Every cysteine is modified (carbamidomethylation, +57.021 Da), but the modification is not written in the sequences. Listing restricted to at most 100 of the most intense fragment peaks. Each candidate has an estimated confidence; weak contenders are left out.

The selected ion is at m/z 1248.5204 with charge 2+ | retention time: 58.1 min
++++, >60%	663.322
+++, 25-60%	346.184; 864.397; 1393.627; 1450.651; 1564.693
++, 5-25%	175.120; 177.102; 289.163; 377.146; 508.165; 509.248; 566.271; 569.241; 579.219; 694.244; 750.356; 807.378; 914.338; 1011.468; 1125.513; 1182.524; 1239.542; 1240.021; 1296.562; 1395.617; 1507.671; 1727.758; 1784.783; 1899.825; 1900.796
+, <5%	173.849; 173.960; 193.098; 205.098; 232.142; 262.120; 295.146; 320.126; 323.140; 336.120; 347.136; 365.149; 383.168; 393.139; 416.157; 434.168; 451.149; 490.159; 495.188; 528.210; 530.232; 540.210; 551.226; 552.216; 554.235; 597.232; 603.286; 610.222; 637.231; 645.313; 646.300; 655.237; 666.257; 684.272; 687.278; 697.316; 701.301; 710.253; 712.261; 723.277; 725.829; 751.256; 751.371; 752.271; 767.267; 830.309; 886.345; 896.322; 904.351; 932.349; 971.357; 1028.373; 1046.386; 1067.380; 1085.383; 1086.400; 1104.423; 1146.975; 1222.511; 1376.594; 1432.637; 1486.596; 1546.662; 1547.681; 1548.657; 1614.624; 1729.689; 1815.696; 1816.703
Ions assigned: 175.120 [y1 +R]; 232.142 [y2 +G]; 289.163 [y3 +G]; 346.184 [y4 +G]; 509.248 [y5 +Y]; 566.271 [y6 +G]; 663.322 [y7 +P]; 750.356 [y8 +S]; 807.378 [y9 +G]; 864.397 [y10 +G]; 1011.468 [y11 +F]; 1125.513 [y12 +N]; 1182.524 [y13 +G]; 1239.542 [y14 +G]; 1393.627 [y16 +PG]; 697.316 [y16(2+)]; 1450.651 [y17 +G]; 725.829 [y17(2+)]; 1507.671 [y18 +G]; 1564.693 [y19 +G]; 1727.758 [y20 +Y]; 1784.783 [y21 +G]; 205.098 [b2 +GF]; 262.120 [b3 +G]; 377.146 [b4 +D]; 434.168 [b5 +G]; 597.232 [b6 +Y]; 712.261 [b7 +N[Deamidated]]; 932.349 [b9 +GY]; 1046.386 [b11 +GG]; 646.300 [y7-NH3]; 1376.594 [y16-NH3]; 1432.637 [y17-H2O]; 1547.681 [y19-NH3]; 416.157 [b5-H2O]; 579.219 [b6-H2O]; 694.244 [b7-H2O]; 914.338 [b9-H2O]; 971.357 [b10-H2O]; 1028.373 [b11-H2O]; 1614.624 [b18-H2O]; 1815.696 [b21-H2O]; 1816.703 [b21-NH3]; 177.102 [a2]; 569.241 [a6]; 904.351 [a9]; 320.126 [internal FGD]; 336.120 [internal DGY]; 383.168 [internal PGGGN]; 393.139 [internal GDGY]; 451.149 [internal DGYN[Deamidated]]
Candidate peptides:
1. GFGDGYN[Deamidated]GYGGGPGGGNFGGSPGYGGGR 99%
Mods: deamidation on N7; Molecular formula: C108H142N32O38; Monoisotopic mass: 2495.0163 Da; Bond coverage: 25 of 27; From protein: Heterogeneous nuclear ribonucleoproteins A2/B1 (HNRNPA2B1, P22626); Position in protein: 239-266; Species: Homo sapiens

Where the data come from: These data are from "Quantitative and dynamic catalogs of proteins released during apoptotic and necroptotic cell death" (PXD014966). Source organism: Homo sapiens. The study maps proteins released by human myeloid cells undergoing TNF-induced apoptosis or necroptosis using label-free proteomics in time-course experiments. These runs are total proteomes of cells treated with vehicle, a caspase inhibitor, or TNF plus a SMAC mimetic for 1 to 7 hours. Sample details: treatment: vehicle (DMSO); time: 7 h; method: label-free. Enzyme used for proteolysis: trypsin. The fragments were produced by HCD.